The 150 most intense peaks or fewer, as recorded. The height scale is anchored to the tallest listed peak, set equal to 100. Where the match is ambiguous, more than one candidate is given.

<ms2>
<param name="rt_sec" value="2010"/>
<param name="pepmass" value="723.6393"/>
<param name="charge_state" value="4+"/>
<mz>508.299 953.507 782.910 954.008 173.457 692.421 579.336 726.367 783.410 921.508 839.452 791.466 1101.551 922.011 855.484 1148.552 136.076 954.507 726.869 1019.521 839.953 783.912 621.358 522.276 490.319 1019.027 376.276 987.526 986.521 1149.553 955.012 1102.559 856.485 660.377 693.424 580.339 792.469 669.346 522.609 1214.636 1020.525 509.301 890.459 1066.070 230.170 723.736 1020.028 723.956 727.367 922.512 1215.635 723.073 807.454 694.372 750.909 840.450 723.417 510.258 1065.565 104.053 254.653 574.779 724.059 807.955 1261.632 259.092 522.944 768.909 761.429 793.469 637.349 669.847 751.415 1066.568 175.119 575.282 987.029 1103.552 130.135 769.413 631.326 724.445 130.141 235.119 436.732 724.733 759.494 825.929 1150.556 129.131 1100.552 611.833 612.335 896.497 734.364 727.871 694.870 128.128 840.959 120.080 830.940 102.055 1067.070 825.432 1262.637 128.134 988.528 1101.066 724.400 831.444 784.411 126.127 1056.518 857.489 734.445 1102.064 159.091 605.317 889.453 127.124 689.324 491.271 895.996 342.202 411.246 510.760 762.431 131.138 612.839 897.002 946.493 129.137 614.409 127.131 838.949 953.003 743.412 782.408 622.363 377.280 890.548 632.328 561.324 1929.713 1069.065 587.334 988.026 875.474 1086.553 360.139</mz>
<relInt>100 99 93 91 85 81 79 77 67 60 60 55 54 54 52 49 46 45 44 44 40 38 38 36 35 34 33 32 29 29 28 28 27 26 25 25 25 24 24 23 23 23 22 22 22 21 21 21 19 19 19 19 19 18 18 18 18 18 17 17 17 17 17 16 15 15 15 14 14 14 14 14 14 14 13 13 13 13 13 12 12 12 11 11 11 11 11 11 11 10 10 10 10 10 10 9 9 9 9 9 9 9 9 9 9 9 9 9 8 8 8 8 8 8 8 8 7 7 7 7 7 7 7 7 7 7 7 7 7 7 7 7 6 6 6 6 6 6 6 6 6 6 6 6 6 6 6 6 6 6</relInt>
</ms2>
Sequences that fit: {"(+229.16)-M(+15.99)LDEMK(+229.16)DNLLLDMYLAPHVR": 0.95}
Theoretical neutral mass: 2890.5161 Da
Error: +4.2 ppm
Intensity explained: 59%
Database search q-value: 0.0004
Observed mass: 2890.528 Da
Labelled peaks: y1 = 175.119; y3 = 411.246; y4 = 508.299; y4++ = 254.653; y5 = 579.336; y6 = 692.421; y7 = 855.484; y8 = 986.521; y9 = 1101.551; y10 = 1214.636; b3 = 605.317; b4 = 734.364; b6++ = 611.833; b7++ = 669.346; b8++ = 726.367; b9++ = 782.910; b10++ = 839.452; b11++ = 895.996; b12++ = 953.507; b13++ = 1019.027; b14++ = 1100.552; y4-NH3 = 491.271; b10-NH3++ = 830.940; int PH = 235.119; int LLD = 342.202; int K(+229.16)DN = 587.334; imm(E) = 102.055; imm(M) = 104.053; imm(Y) = 136.076; intact tag = 230.170; reporter ion = 126.127; reporter ion = 127.124; reporter ion = 127.131; reporter ion = 128.128; reporter ion = 128.134; reporter ion = 129.131; reporter ion = 129.137; reporter ion = 130.135; reporter ion = 130.141; reporter ion = 131.138; y4 isotope = 509.301; y5 isotope = 580.339; b6++ isotope = 612.335; b6++ 2nd isotope = 612.839; b7++ isotope = 669.847; y6 isotope = 693.424; b8++ isotope = 726.869; b8++ 2nd isotope = 727.367; b8++ 3rd isotope = 727.871; b9++ isotope = 783.410; b9++ 2nd isotope = 783.912; b9++ 3rd isotope = 784.411; b10-NH3++ isotope = 831.444; b10++ isotope = 839.953; b10++ 2nd isotope = 840.450; b10++ 3rd isotope = 840.959; y7 isotope = 856.485; y7 2nd isotope = 857.489; b11++ isotope = 896.497; b11++ 2nd isotope = 897.002; b12++ isotope = 954.008; b12++ 2nd isotope = 954.507; b12++ 3rd isotope = 955.012; y8 isotope = 987.526; y8 2nd isotope = 988.528; b13++ isotope = 1019.521; b13++ 2nd isotope = 1020.028; b13++ 3rd isotope = 1020.525; y9 isotope = 1102.559; y10 isotope = 1215.635

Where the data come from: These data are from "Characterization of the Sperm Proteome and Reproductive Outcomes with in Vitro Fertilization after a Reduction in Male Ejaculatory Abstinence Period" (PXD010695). The biological source of the sample is Homo sapiens. Enzymatic digestion was performed using trypsin. MS2 spectra: HCD, acquired on Orbitrap Fusion.